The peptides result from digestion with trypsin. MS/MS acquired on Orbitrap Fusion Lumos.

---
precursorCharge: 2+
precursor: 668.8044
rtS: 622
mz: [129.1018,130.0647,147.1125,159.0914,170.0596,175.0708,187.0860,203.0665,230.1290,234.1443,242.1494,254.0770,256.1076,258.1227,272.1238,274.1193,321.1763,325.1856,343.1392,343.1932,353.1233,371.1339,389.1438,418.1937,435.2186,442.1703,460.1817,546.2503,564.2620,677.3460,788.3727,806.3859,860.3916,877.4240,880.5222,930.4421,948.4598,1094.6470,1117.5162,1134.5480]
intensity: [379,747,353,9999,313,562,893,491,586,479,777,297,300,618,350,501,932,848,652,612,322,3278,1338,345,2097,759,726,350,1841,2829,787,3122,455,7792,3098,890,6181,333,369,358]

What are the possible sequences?
DSWAAELENSSK (very strong, 99%)

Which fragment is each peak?
147.1125: y1 | 234.1443: y2 | 321.1763: y3 | 435.2186: y4 | 564.2620: y5 | 677.3460: y6 | 806.3859: y7 | 877.4240: y8 | 948.4598: y9 | 1134.5480: y10 | 203.0665: b2 | 389.1438: b3 | 460.1817: b4 | 129.1018: y1-H2O | 418.1937: y4-NH3 | 546.2503: y5-H2O | 788.3727: y7-H2O | 860.3916: y8-NH3 | 930.4421: y9-H2O | 1117.5162: y10-NH3 | 371.1339: b3-H2O | 442.1703: b4-H2O | 175.0708: a2 | 230.1290: WA-CO internal | 256.1076: SW-H2O internal | 258.1227: WA internal | 272.1238: AAE internal | 274.1193: SW internal | 159.0914: immonium W

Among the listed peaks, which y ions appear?
y1, y2, y3, y4, y5, y6, y7, y8, y9 and y10.

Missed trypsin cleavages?
Missed cleavages: none.